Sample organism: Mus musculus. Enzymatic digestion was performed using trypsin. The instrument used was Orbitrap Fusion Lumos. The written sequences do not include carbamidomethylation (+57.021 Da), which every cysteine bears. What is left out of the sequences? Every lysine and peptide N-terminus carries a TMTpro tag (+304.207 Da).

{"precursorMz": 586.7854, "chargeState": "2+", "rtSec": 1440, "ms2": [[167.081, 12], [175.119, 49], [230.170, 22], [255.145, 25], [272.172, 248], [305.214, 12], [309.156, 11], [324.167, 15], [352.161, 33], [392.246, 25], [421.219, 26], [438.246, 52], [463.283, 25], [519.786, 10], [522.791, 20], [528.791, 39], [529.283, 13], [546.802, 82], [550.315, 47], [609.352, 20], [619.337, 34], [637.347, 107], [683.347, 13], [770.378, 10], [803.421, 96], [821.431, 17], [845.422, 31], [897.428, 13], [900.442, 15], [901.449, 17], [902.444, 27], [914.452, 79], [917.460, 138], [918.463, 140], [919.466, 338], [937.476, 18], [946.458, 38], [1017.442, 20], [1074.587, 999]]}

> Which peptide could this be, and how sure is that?
SASSPS[Phospho]PR (confident, 99%)

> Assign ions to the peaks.
175.119: y1 | 272.172: y2 | 392.246: b1 | 463.283: b2 | 550.315: b3 | 637.347: b4 | 255.145: y2-NH3 | 438.246: y4-H3PO4 | 683.347: y7-H3PO4 | 619.337: b4-H2O | 803.421: b6-H3PO4 | 609.352: a4 | 305.214: whole tag

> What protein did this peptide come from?
E3 ubiquitin-protein ligase TRIP12 (Trip12, G5E870), residues 236 to 243.